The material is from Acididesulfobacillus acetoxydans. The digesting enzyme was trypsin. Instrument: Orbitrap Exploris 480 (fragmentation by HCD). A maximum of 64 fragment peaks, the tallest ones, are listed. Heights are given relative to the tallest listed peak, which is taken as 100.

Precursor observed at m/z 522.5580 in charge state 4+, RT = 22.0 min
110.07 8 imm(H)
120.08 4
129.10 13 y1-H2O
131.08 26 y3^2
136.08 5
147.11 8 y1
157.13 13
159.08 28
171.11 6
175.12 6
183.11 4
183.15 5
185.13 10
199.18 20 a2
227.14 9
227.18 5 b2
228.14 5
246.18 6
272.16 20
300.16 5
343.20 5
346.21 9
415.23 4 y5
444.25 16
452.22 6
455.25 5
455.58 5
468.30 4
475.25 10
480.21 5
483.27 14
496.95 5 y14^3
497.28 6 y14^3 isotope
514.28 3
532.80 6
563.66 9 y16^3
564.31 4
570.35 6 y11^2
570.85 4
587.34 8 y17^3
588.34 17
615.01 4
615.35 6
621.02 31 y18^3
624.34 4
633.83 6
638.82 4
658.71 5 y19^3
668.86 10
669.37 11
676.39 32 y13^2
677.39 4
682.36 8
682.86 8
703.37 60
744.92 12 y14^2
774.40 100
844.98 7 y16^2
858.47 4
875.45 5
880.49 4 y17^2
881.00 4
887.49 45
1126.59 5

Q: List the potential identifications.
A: IITASIHPDKIRDVIGPGGK
Probability correct: 0.99
Could also be: none
Likely co-fragmented peptide: SALADLEGAAK/2 at m/z 523.28, with 159.08: b2; 272.16: b3; 343.20: b4; 346.21: y4; 475.25: y5; 588.34: y6; 703.37: y7; 774.40: y8; 887.49: y9